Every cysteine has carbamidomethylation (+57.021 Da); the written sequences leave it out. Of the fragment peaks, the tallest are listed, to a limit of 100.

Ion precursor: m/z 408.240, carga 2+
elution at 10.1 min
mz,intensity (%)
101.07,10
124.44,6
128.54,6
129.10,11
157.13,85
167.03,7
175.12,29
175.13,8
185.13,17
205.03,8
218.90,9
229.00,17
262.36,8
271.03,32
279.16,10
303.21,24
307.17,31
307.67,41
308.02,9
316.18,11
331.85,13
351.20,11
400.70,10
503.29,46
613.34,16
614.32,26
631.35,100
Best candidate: AIQAEKR 95%
Calculated mass: 814.4661 Da | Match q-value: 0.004 | Precursor neutral mass: 814.465 Da | Order taken from the database: A1-I2, A4-E5
Assigned peaks: imm(Q) at 101.07, a2 at 157.13, y1 at 175.12, b2 at 185.13, y2 at 303.21, y5-18^2+ at 307.17, y5-17^2+ at 307.67, y5^2+ at 316.18, y4 at 503.29, y5-18 at 613.34, y5-17 at 614.32, y5 at 631.35

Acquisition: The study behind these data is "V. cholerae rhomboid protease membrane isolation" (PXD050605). Biological source: Vibrio cholerae O1 biovar El Tor str. N16961. Membrane fractions of Vibrio cholerae wild type, a glpG deletion mutant and an rssP insertion mutant were compared by label-free proteomics. The aim was to find proteins that need the rhomboid proteases GlpG or RssP for membrane localization. Sample details: strain: N16961; material: membrane fraction; fraction: gel band 10. The enzyme used for digestion was trypsin. Spectra from Orbitrap Fusion Lumos.